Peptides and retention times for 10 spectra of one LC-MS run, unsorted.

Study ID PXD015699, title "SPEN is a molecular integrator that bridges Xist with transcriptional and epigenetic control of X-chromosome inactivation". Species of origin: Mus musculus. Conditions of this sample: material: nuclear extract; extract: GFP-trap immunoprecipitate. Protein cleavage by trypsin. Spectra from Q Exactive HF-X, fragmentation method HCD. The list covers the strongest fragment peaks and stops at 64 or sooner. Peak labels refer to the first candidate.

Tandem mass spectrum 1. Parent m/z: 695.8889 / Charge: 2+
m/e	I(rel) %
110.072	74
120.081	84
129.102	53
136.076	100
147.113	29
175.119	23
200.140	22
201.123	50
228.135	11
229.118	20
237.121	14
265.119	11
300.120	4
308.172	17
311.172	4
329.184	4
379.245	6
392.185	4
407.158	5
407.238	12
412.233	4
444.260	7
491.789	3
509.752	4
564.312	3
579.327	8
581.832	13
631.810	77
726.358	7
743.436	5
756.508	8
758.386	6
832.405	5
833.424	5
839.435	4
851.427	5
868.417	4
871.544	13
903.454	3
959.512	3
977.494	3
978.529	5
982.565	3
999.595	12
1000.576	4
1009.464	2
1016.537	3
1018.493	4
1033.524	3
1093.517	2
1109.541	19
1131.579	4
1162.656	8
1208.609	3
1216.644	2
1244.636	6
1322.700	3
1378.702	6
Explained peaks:
| m/z | ion |
|---|---|
| 147.11 | y1 |
| 756.51 | y6 |
| 871.54 | y7 |
| 999.60 | y8 |
| 1162.66 | y9 |
| 581.83 | y9(2+) |
| 229.12 | b2 |
| 392.19 | b3 |
| 1018.49 | b8 |
| 509.75 | b8(2+) |
| 1131.58 | b9 |
| 129.10 | y1-18 |
| 982.57 | y8-17 |
| 491.79 | y8-17(2+) |
| 201.12 | a2 |
| 407.16 | int. YQD |
| 136.08 | Y immonium |
Possible peptides:
1) DIYQDLNRLLK (confidence 99%)
Eluted at 78.0 min

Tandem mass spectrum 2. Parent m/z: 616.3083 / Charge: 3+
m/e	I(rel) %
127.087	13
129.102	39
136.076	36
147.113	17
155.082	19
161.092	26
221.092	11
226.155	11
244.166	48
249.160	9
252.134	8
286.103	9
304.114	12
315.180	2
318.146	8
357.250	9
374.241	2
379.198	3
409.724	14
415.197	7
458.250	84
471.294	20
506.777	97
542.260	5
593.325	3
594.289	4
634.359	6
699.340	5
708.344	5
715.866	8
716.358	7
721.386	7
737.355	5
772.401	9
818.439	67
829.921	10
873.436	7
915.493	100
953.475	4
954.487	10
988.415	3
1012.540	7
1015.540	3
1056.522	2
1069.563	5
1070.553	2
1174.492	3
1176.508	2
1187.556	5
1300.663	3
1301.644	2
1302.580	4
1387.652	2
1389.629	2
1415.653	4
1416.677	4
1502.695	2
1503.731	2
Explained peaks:
| m/z | ion |
|---|---|
| 147.11 | y1 |
| 244.17 | y2 |
| 357.25 | y3 |
| 715.87 | y11(2+) |
| 772.40 | y12(2+) |
| 829.92 | y13(2+) |
| 873.44 | y14(2+) |
| 304.11 | b3 |
| 129.10 | y1-18 |
| 226.16 | y2-18 |
| 286.10 | b3-18 |
| 161.09 | a2 |
Possible peptides:
1) TSDLMDRNNEWKLPK (confidence 99%)
Looks chimeric with: YGPPPSYPNLK, 2+, precursor 616.82. Ions: b2 221.09, b3 318.15, y3 374.24, b4 415.20, y4 471.29, y5 634.36, y6 721.39, y7 818.44, y8 915.49, y9 1012.54, y10 1069.56
Eluted at 45.2 min

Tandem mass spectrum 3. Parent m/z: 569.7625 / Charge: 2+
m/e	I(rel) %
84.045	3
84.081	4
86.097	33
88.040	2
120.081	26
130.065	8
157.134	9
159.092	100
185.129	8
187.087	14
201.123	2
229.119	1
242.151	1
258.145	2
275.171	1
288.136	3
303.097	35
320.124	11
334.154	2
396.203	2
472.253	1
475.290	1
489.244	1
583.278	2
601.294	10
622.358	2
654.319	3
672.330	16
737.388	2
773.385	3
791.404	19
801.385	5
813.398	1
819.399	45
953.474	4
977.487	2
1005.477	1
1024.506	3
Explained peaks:
| m/z | ion |
|---|---|
| 320.12 | y2 |
| 601.29 | b5 |
| 672.33 | b6 |
| 819.40 | b7 |
| 1005.48 | b8 |
| 583.28 | b5-18 |
| 654.32 | b6-18 |
| 801.39 | b7-18 |
| 791.40 | a7 |
| 977.49 | a8 |
| 201.12 | int. LD-28 |
| 229.12 | int. LD |
| 334.15 | int. FW |
| 472.25 | int. SRLD |
| 84.05 | E-18 immonium |
| 86.10 | L/I immonium |
| 88.04 | D immonium |
| 120.08 | F immonium |
| 159.09 | W immonium |
Possible peptides:
1) ESRLDAFWD (confidence 99%)
Looks chimeric with: IACLDFSLQK, 2+, precursor 569.30. Ions: b2 185.13, y2 275.17, b3 288.14, y4 475.29, y5 622.36, y8 953.47, y9 1024.51
Eluted at 66.8 min

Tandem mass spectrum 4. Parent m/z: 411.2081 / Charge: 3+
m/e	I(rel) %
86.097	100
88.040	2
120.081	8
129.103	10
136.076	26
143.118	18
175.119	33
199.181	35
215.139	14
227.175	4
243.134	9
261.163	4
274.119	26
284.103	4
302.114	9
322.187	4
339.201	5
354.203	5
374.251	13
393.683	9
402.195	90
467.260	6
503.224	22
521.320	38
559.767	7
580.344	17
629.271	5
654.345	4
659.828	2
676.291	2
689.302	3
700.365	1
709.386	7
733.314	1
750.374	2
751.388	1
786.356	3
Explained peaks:
| m/z | ion |
|---|---|
| 175.12 | y1 |
| 402.20 | y6(2+) |
| 503.22 | y8(2+) |
| 559.77 | y9(2+) |
| 227.18 | b2 |
| 689.30 | y5-17 |
| 393.68 | y6-17(2+) |
| 199.18 | a2 |
| 629.27 | int. PMERD |
| 86.10 | L/I immonium |
| 88.04 | D immonium |
Possible peptides:
1) LISDPMERDR (confidence 99%)
Eluted at 32.5 min

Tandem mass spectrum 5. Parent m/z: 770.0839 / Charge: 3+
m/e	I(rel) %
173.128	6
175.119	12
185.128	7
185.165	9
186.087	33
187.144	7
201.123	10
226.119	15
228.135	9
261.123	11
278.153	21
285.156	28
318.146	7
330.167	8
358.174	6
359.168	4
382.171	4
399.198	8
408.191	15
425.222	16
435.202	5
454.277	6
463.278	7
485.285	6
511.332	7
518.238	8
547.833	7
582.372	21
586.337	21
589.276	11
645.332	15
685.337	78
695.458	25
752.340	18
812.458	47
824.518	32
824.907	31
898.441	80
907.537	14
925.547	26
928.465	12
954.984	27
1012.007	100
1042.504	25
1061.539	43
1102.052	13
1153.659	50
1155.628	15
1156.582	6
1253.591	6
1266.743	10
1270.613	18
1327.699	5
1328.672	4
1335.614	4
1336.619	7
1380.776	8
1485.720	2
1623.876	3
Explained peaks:
| m/z | ion |
|---|---|
| 278.15 | y2 |
| 425.22 | y3 |
| 685.34 | y5 |
| 928.47 | y7 |
| 1042.50 | y8 |
| 1270.61 | y10 |
| 511.33 | b4 |
| 582.37 | b5 |
| 695.46 | b6 |
| 925.55 | b8 |
| 463.28 | b8(2+) |
| 1153.66 | b10 |
| 1266.74 | b11 |
| 1380.78 | b12 |
| 812.46 | b14(2+) |
| 408.19 | y3-17 |
| 1253.59 | y10-17 |
| 907.54 | b8-18 |
| 185.13 | int. LA |
| 228.14 | int. IN |
| 261.12 | int. PY |
| 330.17 | int. TID |
| 358.17 | int. NKD |
Possible peptides:
1) LRQLALETIDINKDPYFMK (confidence 99%)
Looks chimeric with: NAVNIFGVRPVDYTDNENIR, 3+, precursor 769.39. Ions: y1 175.12, b2 186.09, b3 285.16, b4 399.20, y5 645.33, y11 1335.61
Eluted at 65.4 min

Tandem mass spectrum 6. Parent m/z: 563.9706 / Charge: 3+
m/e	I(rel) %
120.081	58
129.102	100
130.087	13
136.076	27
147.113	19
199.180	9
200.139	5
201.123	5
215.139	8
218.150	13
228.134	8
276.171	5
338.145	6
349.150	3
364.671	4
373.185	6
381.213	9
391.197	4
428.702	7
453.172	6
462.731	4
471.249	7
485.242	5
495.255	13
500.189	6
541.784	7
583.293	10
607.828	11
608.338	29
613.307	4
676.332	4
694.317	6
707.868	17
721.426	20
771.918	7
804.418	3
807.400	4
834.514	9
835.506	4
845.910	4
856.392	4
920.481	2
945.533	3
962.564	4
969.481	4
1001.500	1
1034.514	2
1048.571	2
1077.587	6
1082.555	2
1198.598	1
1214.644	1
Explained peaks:
| m/z | ion |
|---|---|
| 147.11 | y1 |
| 218.15 | y2 |
| 381.21 | y3 |
| 495.26 | y4 |
| 608.34 | y5 |
| 721.43 | y6 |
| 834.51 | y7 |
| 962.56 | y8 |
| 1077.59 | y9 |
| 1214.64 | y10 |
| 607.83 | y10(2+) |
| 707.87 | y12(2+) |
| 771.92 | y13(2+) |
| 276.17 | b2 |
| 613.31 | b5 |
| 364.67 | b6(2+) |
| 856.39 | b7 |
| 428.70 | b7(2+) |
| 969.48 | b8 |
| 485.24 | b8(2+) |
| 1082.56 | b9 |
| 541.78 | b9(2+) |
| 129.10 | y1-18 |
| 130.09 | y1-17 |
| 200.14 | y2-18 |
| 201.12 | y2-17 |
| 945.53 | y8-17 |
| 228.13 | int. LN |
| 338.15 | int. AEH |
| 349.15 | int. NYA |
| 391.20 | int. LNY |
| 453.17 | int. AEHD |
| 120.08 | F immonium |
| 136.08 | Y immonium |
Possible peptides:
1) FKAEHDQLLLNYAK (confidence 99%)
Eluted at 42.7 min

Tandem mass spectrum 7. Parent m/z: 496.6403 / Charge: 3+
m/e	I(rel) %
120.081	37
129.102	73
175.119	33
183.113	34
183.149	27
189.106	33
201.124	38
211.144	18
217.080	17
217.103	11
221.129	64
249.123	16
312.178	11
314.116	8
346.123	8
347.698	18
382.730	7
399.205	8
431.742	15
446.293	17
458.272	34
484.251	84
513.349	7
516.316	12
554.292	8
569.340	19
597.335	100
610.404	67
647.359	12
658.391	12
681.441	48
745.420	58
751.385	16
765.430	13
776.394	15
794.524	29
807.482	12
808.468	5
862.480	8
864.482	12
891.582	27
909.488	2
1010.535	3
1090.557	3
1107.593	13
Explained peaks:
| m/z | ion |
|---|---|
| 513.35 | y4 |
| 610.40 | y5 |
| 681.44 | y6 |
| 794.52 | y7 |
| 891.58 | y8 |
| 446.29 | y8(2+) |
| 484.25 | b4 |
| 597.34 | b5 |
| 347.70 | b6(2+) |
| 129.10 | y1-18 |
| 569.34 | a5 |
Possible peptides:
1) RTPELPLAPRPLK (confidence 99%)
Eluted at 41.2 min

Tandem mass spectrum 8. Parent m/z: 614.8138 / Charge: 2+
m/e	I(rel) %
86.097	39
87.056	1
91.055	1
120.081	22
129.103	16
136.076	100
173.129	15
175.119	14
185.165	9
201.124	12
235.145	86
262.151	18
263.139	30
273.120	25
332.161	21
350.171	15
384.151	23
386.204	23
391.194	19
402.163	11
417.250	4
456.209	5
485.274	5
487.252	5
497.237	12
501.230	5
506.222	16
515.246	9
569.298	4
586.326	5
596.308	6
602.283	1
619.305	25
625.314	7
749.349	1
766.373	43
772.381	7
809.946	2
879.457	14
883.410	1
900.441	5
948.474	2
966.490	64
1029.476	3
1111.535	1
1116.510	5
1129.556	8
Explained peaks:
| m/z | ion |
|---|---|
| 175.12 | y1 |
| 262.15 | y2 |
| 391.19 | y3 |
| 506.22 | y4 |
| 619.31 | y5 |
| 766.37 | y6 |
| 879.46 | y7 |
| 966.49 | y8 |
| 1129.56 | y9 |
| 263.14 | b2 |
| 350.17 | b3 |
| 602.28 | y5-17 |
| 749.35 | y6-17 |
| 948.47 | y8-18 |
| 1111.54 | y9-18 |
| 332.16 | b3-18 |
| 235.15 | a2 |
| 173.13 | int. SL-28 |
| 201.12 | int. SL |
| 86.10 | L/I immonium |
| 120.08 | F immonium |
| 136.08 | Y immonium |
Possible peptides:
1) VYSLFLDESR (confidence 99%)
Eluted at 64.0 min

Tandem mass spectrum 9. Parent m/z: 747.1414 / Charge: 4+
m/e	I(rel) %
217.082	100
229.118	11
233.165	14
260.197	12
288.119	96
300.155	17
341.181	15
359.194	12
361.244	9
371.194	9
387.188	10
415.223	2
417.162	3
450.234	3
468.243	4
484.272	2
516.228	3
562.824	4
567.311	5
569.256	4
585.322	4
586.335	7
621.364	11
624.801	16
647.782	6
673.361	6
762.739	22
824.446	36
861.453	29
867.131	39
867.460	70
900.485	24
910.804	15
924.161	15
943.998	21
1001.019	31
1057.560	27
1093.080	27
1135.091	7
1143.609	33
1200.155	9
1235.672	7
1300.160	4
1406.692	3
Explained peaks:
| m/z | ion |
|---|---|
| 260.20 | y2 |
| 361.24 | y3 |
| 621.36 | y5 |
| 673.36 | y12(2+) |
| 944.00 | y16(2+) |
| 1001.02 | y17(2+) |
| 1057.56 | y18(2+) |
| 1093.08 | y19(2+) |
| 1143.61 | y20(2+) |
| 762.74 | y20(3+) |
| 1200.16 | y21(2+) |
| 1235.67 | y22(2+) |
| 867.13 | y23(3+) |
| 217.08 | b2 |
| 288.12 | b3 |
| 387.19 | b4 |
| 516.23 | b5 |
| 861.45 | y8-18 |
| 1135.09 | y20-17(2+) |
| 569.26 | b6-18 |
| 359.19 | a4 |
| 229.12 | int. VE |
| 300.16 | int. AVE |
| 371.19 | int. AVEA |
| 867.46 | y23(3+) iso1 |
Possible peptides:
1) TDAVEALTALNHYQIRVPNGSNPYTLK (confidence 99%)
Eluted at 73.5 min

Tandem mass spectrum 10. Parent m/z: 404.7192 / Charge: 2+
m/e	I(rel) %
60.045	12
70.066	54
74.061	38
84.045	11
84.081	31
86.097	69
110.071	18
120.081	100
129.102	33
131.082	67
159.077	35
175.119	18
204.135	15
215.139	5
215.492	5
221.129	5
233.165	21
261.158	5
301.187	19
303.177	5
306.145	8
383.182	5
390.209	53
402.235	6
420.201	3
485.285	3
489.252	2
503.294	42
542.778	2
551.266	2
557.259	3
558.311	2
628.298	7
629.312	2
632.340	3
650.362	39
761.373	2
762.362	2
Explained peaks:
| m/z | ion |
|---|---|
| 175.12 | y1 |
| 303.18 | y2 |
| 390.21 | y3 |
| 503.29 | y4 |
| 650.36 | y5 |
| 159.08 | b2 |
| 306.15 | b3 |
| 485.29 | y4-18 |
| 60.05 | a1 |
| 131.08 | a2 |
| 233.17 | int. FL-28 |
| 261.16 | int. FL |
| 84.05 | Q-17 immonium |
| 86.10 | L/I immonium |
| 120.08 | F immonium |
Possible peptides:
1) SAFLSQR (confidence 99%)
Eluted at 28.8 min